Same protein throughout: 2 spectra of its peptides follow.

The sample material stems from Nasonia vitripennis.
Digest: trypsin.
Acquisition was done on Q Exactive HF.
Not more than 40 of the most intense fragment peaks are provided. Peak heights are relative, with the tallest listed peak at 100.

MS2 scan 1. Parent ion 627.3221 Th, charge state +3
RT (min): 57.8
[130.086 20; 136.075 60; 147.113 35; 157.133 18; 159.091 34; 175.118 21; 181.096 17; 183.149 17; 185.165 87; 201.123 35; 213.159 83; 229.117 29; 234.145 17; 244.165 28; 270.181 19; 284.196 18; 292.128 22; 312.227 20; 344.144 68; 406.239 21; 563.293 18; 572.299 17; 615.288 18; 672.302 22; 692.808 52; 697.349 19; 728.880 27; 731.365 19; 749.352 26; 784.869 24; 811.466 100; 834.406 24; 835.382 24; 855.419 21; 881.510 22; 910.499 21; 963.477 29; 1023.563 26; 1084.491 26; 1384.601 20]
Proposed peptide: VLVAIGGWNDSAGDKYSK [high]
Labelled peaks:
- 130.09: y1-NH3
- 136.08: imm(Y)
- 147.11: y1
- 159.09: imm(W)
- 185.17: a2
- 213.16: b2
- 234.15: y2
- 284.20: internal-LVA
- 312.23: b3
- 692.81: y13²⁺
- 697.35: y6
- 749.35: y14²⁺
- 784.87: y15²⁺
- 834.41: y16²⁺
- 855.42: y8
- 1084.49: y10
- 1384.60: y13

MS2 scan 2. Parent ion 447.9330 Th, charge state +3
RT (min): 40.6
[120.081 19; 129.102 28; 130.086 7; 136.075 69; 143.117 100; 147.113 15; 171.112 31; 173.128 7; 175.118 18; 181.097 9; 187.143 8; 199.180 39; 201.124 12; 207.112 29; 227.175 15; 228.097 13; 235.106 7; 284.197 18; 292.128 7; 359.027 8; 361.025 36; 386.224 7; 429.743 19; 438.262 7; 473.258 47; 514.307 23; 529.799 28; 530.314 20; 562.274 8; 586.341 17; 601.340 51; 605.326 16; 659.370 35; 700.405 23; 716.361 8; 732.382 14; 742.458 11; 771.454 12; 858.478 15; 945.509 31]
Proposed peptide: GLLLSSAVSPNKR [high]
Labelled peaks:
- 143.12: a2
- 171.11: b2
- 173.13: internal-LS-CO
- 175.12: y1
- 199.18: internal-LL-CO
- 201.12: internal-LS
- 227.18: internal-LL
- 284.20: b3
- 386.22: y7²⁺
- 429.74: y8²⁺
- 473.26: y9²⁺
- 514.31: y4
- 529.80: y10²⁺
- 586.34: y11²⁺
- 601.34: y5
- 700.41: y6
- 858.48: y8
- 945.51: y9

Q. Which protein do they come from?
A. Chitinase (A0A7M7QHC3).